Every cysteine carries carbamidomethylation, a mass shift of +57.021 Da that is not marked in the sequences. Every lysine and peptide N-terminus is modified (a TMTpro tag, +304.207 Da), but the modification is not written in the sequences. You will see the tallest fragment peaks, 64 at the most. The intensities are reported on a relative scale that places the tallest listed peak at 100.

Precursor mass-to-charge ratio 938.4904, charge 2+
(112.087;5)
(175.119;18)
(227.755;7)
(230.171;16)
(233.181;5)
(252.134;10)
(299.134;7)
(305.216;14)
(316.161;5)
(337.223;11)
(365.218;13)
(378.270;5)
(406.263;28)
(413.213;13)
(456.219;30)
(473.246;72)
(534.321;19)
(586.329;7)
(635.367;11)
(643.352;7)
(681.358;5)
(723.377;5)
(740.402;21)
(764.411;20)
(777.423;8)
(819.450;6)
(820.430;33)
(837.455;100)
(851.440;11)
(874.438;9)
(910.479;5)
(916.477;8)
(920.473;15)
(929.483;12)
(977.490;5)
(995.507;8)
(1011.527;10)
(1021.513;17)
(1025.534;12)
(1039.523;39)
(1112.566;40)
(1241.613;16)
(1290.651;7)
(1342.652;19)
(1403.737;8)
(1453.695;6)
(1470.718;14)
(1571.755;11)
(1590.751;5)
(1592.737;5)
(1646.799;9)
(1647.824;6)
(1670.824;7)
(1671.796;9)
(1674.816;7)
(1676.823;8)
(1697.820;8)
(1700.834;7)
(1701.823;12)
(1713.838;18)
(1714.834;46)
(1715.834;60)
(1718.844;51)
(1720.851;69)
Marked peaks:
* 175.119 = y1 +R
* 473.246 = y5
* 586.329 = y6 +I
* 643.352 = y7 +G
* 740.402 = y8 +P
* 837.455 = y9 +P
* 1025.534 = y11 +ST
* 1112.566 = y12 +S
* 1241.613 = y13 +E
* 1342.652 = y14 +T
* 1470.718 = y15 +Q
* 406.263 = b1 +T
* 534.321 = b2 +Q
* 635.367 = b3 +T
* 764.411 = b4 +E
* 851.440 = b5 +S
* 1039.523 = b7 +ST
* 1290.651 = b10 +PPG
* 1403.737 = b11 +I
* 456.219 = y5-17
* 723.377 = y8-17
* 819.450 = y9-18
* 820.430 = y9-17
* 1453.695 = y15-17
* 920.473 = b6-18
* 1021.513 = b7-18
* 378.270 = a1
* 1011.527 = a7
* 929.483 = parent-18(2+)
* 252.134 = int(PPG)
* 299.134 = int(PGGS)
* 365.218 = int(PPGI)
* 112.087 = R-17 immonium
* 305.216 = whole tag
Likeliest peptide: TQTESSTPPGIPGGSR - 99%
Molecular formula: C72[13C]7H131N21[15N]2O29
Calculated monoisotopic mass: 1874.9659 Da
Explained intensity: 60%
Cleavages seen: 11 of 15
Measured neutral mass: 1874.966 Da
Order not fixed by the main ion series: S6-T7, P12-S15

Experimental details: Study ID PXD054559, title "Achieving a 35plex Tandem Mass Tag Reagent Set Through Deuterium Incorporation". The sample was taken from Homo sapiens. Experimental condition: material: cells. Proteolytic enzyme: trypsin. Fragmentation used: HCD.